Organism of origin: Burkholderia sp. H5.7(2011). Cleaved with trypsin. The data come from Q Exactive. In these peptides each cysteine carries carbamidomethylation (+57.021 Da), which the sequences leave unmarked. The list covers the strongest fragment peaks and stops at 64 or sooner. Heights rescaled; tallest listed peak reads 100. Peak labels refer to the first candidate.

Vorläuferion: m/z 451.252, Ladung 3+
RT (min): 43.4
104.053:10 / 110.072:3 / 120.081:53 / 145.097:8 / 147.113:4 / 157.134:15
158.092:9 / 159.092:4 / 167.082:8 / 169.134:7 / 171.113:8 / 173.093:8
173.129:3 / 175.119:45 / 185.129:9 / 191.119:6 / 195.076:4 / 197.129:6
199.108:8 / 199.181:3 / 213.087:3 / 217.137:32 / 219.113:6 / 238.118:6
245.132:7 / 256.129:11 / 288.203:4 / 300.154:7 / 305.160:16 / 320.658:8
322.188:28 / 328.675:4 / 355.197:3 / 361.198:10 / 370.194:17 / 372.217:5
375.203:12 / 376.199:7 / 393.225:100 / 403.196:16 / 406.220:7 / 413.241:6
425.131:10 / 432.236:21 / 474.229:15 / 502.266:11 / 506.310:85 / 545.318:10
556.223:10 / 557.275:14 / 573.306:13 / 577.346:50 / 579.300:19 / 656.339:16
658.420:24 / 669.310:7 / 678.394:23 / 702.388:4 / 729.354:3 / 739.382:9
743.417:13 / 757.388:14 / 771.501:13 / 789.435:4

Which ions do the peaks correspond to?
y1+ +R (175.119) | y2+ +F (322.188) | y3+ +A (393.225) | y4+ +L (506.310) | y5+ +A (577.346) | y6+ +T (678.394) | b2+ +VP (197.129) | b4+ +TG (355.197) | b5+ +F (502.266) | b6+ +A (573.306) | y1-NH3+ (158.092) | y2-NH3+ (305.160) | y3-NH3+ (376.199) | b7-H2O+ (656.339) | b8-H2O+ (757.388) | a2+ (169.134) | int(AT-CO) (145.097) | int(AL-CO) (157.134) | int(PT-CO) (171.113) | int(AT) (173.093) | int(AL) (185.129) | int(FA-CO) (191.119) | int(PT) (199.108) | int(FA) (219.113) | int(PTG-H2O) (238.118) | int(PTG) (256.129) | int(PTGF) (403.196) | immonium F (120.081)

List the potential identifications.
VPTGFATTALAFR (very high, 99%)

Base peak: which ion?
m/z 393.225 is assigned as y3+, that is, the last 3 residues (AFR), charge 1+.

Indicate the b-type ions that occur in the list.
b2, b4, b5 and b6.

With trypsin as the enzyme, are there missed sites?
No site was missed.